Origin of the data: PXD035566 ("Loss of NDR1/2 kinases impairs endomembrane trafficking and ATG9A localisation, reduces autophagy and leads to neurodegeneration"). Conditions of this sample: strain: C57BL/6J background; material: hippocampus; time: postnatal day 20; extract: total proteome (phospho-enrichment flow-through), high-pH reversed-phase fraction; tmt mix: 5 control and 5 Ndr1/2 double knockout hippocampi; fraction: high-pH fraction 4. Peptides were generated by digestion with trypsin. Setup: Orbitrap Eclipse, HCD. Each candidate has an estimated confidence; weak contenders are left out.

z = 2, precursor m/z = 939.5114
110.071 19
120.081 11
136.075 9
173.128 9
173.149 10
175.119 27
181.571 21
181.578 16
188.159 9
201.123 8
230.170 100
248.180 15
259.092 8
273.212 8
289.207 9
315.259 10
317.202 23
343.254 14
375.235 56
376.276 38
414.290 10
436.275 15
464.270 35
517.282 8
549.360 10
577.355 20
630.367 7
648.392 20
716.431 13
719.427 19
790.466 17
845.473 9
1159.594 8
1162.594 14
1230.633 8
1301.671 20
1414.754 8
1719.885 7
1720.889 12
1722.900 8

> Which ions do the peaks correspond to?
120.081: F immonium, 173.128: int(SL-CO), 175.119: y1, 201.123: int(SL), 230.170: intact tag, 259.092: int(EE), 289.207: a1, 317.202: b1, 375.235: y3, 436.275: a2, 464.270: b2, 549.360: a3, 577.355: b3, 648.392: b4, 716.431: y6, 719.427: b5, 790.466: b6, 845.473: y7, 1159.594: y10, 1162.594: b9, 1230.633: y11, 1301.671: y12, 1414.754: y13

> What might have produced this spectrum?
(+229.16)-SFLAAANEEILDSLR [99%]

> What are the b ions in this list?
b1, b2, b3, b4, b5, b6 and b9.

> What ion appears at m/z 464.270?
m/z 464.270 is due to b2, that is, the first 2 residues (SF), charge 1+.